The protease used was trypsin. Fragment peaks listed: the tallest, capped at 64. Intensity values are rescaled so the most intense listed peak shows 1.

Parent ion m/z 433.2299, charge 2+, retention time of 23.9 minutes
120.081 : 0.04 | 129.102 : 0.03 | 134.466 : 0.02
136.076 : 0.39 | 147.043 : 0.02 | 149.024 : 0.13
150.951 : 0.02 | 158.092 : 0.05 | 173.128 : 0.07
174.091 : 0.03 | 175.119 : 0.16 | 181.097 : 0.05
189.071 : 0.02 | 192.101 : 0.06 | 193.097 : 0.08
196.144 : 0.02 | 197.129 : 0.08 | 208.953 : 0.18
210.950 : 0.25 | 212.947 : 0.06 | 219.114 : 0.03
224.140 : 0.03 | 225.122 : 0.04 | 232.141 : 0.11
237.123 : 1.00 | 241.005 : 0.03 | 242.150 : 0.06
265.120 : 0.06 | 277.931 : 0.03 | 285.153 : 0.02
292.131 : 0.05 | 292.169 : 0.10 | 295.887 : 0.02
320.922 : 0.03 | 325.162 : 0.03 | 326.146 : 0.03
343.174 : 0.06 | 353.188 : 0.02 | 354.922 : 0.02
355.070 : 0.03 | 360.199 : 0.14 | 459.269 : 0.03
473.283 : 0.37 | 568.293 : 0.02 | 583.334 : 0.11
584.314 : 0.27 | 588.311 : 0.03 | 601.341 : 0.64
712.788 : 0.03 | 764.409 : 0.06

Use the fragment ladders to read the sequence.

Precursor at m/z 433.2299 and 2+, hence neutral mass 864.445 Da.

We read the y series from the C-terminus, starting from water plus a proton (19.018):
y1 175.119: +156.101 = R
y2 232.141: +57.022 = G
y3 360.199: +128.058 = Q
y4 473.283: +113.084 = L/I
y5 601.341: +128.058 = Q
y6 764.409: +163.068 = Y
MH+ - last y ion: 101.04 = T

The match is the peptide TYQLQGR. Its calculated mass is 864.445 Da. The mass differences alone cannot distinguish L from I.

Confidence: 99%
Assigned peaks: 136.08 is imm(Y), 158.09 is y1-NH3+, 175.12 is y1+, 232.14 is y2+, 237.12 is a2+, 242.15 is internal QL, 265.12 is b2+, 292.13 is internal YQ, 343.17 is y3-NH3+, 360.20 is y3+, 473.28 is y4+, 584.31 is y5-NH3+, 601.34 is y5+, 764.41 is y6+